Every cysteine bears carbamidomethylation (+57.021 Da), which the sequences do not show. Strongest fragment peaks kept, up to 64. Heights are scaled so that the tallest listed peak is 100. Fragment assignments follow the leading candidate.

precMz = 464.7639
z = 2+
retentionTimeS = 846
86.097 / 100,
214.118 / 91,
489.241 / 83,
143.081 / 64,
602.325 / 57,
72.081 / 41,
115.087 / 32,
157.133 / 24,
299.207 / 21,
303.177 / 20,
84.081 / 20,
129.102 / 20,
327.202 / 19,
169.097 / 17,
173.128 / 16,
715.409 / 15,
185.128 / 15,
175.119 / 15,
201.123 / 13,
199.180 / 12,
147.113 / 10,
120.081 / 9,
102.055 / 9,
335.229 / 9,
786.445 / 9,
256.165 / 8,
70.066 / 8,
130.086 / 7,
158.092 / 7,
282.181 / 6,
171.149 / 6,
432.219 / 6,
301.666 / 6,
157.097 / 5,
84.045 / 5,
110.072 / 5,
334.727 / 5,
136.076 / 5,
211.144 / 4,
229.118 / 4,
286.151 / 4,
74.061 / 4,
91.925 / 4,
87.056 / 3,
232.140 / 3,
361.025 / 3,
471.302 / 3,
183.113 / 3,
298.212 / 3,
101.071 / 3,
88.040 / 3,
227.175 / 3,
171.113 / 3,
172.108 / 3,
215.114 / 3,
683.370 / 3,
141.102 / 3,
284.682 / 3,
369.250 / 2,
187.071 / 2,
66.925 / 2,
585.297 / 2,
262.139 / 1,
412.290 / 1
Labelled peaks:
y1+ +R: 175.119
y2+ +G: 232.140
y3+ +A: 303.177
y4+ +E: 432.219
y5+ +G: 489.241
y6+ +I: 602.325
y6++: 301.666
y7+ +L: 715.409
y8+ +A: 786.445
b2+ +AA: 143.081
b3+ +A: 214.118
b4+ +L: 327.202
y1-NH3+: 158.092
y2-NH3+: 215.114
y3-NH3+: 286.151
y6-NH3+: 585.297
a2+: 115.087
a4+: 299.207
internal AL-CO: 157.133
internal IG: 171.113
internal AL: 185.128
internal GE: 187.071
internal LI-CO: 199.180
internal LI: 227.175
internal AAL: 256.165
internal ALI: 298.212
internal AALI: 369.250
imm(E-H2O): 84.045
imm(L/I): 86.097
imm(E): 102.055
Candidate sequences:
1. AAALIGEAGR 0.99
Modified residues: none
Chemical formula: C39H69N13O13
Matched intensity: 72%
Observed mass: 927.513 Da

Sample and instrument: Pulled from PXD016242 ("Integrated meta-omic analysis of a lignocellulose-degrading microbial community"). Sample details: organism: SEM1b microbial consortium (Ruminiclostridium thermocellum, Coprothermobacter proteolyticus, Methanothermobacter thermautotrophicus and others); material: cells from culture; medium: spruce cellulose medium; time: 13 h. Protein cleavage by trypsin. Fragmentation by HCD; spectra measured on Q Exactive.